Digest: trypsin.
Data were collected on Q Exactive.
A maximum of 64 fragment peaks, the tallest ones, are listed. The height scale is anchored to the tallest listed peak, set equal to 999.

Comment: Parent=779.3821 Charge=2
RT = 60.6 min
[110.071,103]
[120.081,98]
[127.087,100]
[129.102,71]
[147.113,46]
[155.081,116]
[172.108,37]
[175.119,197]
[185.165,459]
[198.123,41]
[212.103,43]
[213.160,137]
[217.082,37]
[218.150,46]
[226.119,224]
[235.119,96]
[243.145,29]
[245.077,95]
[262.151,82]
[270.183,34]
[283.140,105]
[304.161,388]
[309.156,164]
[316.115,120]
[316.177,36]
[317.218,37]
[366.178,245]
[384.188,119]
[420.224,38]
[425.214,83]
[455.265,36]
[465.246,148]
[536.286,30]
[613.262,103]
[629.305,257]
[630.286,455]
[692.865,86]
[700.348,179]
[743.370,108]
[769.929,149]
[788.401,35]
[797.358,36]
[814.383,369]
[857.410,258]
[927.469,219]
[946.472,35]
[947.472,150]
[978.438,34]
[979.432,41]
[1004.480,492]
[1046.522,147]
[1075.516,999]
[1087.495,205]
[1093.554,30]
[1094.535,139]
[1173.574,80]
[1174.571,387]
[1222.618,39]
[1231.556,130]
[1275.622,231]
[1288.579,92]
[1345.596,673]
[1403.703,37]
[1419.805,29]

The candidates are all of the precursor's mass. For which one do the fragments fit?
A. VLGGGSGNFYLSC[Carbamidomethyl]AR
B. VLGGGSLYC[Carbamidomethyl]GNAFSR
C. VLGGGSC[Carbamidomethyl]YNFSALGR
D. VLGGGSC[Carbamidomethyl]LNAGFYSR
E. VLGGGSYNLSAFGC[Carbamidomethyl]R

Option: D; peptide: VLGGGSC[Carbamidomethyl]LNAGFYSR.

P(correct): 90%
Annotated peaks: 120.081 [imm(F)], 175.119 [y1], 185.165 [a2], 213.160 [b2], 262.151 [y2], 270.183 [b3], 425.214 [y3], 629.305 [y5], 700.348 [y6], 797.358 [y7-NH3], 814.383 [y7], 927.469 [y8], 1087.495 [y9], 1231.556 [y11], 1288.579 [y12], 1345.596 [y13]